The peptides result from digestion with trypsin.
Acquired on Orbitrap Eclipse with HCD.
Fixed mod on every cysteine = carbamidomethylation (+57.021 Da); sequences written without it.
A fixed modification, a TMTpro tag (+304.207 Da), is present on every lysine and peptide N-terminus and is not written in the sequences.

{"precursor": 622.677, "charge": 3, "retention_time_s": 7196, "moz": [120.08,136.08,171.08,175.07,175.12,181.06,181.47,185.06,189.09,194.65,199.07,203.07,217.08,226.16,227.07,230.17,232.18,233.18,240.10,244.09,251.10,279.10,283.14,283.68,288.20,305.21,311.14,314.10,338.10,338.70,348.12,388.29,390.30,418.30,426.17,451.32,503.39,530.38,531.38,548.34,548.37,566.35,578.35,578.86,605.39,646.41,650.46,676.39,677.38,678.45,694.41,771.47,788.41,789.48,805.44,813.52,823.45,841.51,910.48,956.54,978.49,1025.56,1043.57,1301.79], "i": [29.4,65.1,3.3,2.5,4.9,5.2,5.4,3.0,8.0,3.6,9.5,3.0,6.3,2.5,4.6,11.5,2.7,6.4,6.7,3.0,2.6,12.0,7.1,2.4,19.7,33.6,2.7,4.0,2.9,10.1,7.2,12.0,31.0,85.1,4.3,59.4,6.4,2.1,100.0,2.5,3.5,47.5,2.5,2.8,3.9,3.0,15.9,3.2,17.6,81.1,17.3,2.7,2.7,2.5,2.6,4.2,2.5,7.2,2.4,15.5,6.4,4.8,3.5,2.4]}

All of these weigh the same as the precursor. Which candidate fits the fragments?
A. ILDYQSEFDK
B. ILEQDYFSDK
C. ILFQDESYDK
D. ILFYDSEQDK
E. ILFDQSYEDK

D. Per candidate, the matched b and y ions number 7 for A, 6 for B, 7 for C, 13 for D and 7 for E.

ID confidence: 0.99
Peak identities: b2 = 531.38, b1 = 418.30, b3 = 678.45, Imm-Y = 136.08, y1 = 451.32, y2 = 566.35, tag ion = 305.21, a1 = 390.30, Imm-F = 120.08, y3-NH3 = 677.38, y3 = 694.41, a3 = 650.46, b5 = 956.54, internal YD = 279.10, y3-H2O 2+ = 338.70, internal SE-H2O = 199.07, internal SE-CO = 189.09, b4 = 841.51, internal FY-CO = 283.14, a2 = 503.39, internal SE = 217.08, b6-H2O = 1025.56, internal FYD = 426.17, a4 = 813.52, b6 = 1043.57, y3-H2O = 676.39, internal QD = 244.09, internal DS-H2O = 185.06, internal DS = 203.07, internal FY = 311.14, internal YD-CO = 251.10, y4-H2O = 805.44, y1 2+ = 226.16, y4 = 823.45, y2-H2O = 548.34, internal DS-CO = 175.07, y2 2+ = 283.68, y5 = 910.48